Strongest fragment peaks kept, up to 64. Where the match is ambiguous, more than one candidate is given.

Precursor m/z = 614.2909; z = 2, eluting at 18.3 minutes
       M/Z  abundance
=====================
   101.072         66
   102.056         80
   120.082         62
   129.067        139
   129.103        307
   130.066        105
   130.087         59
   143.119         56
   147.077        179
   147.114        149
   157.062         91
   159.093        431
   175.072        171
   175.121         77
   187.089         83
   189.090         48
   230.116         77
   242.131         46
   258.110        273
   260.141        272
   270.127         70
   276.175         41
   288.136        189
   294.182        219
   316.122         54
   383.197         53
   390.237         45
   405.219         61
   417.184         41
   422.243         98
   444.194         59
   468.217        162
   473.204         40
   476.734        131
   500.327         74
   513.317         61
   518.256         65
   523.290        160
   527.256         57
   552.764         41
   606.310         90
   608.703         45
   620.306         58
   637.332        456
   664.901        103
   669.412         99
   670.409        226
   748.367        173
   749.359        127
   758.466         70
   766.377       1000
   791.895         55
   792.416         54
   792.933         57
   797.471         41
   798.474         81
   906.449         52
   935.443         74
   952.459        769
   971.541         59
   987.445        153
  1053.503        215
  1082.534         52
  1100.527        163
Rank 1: SSTWENTQFK (prob. 0.99)
Modifications: none; Formula: C54H78N14O19; Calculated mass: 1226.5568 Da; Intensity explained: 71%; Bonds covered: 8 of 9; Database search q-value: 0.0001; From protein: Carbohydrate ABC transporter substrate-binding protein, CUT1 (DEACI_0061, A0A8S0Y4K7); Protein's organism: Acididesulfobacillus acetoxydans; Observed mass: 1226.567 Da; Order taken from the database: none
Identified fragments:
m/z 101.07: immonium Q
m/z 102.06: immonium E
m/z 120.08: immonium F
m/z 129.10: y1-H2O
m/z 130.09: y1-NH3
m/z 147.08: a2
m/z 147.11: y1
m/z 157.06: b2-H2O
m/z 159.09: immonium W
m/z 175.07: b2
m/z 189.09: internal-ST
m/z 230.12: internal-TQ
m/z 258.11: b3-H2O
m/z 260.14: internal-TW-CO
m/z 270.13: internal-TW-H2O
m/z 288.14: internal-TW
m/z 294.18: y2
m/z 405.22: y3-NH3
m/z 422.24: y3
m/z 444.19: b4-H2O
m/z 468.22: y7-NH3++
m/z 473.20: internal-ENTQ
m/z 476.73: y7++
m/z 518.26: y8-H2O++
m/z 523.29: y4
m/z 527.26: y8++
m/z 620.31: y5-NH3
m/z 637.33: y5
m/z 748.37: y6-H2O
m/z 766.38: y6
m/z 952.46: y7
m/z 1053.50: y8

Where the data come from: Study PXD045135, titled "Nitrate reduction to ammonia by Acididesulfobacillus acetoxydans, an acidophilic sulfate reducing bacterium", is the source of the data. The sample is from Acididesulfobacillus acetoxydans. Experimental condition: strain: DSM 29876; material: cells; medium: anoxic basal medium with glycerol and yeast extract; time: mid-exponential phase; treatment: sulfate as electron acceptor (20 mM sulfate). The protease used was trypsin. Fragmentation: HCD; instrument: Orbitrap Exploris 480.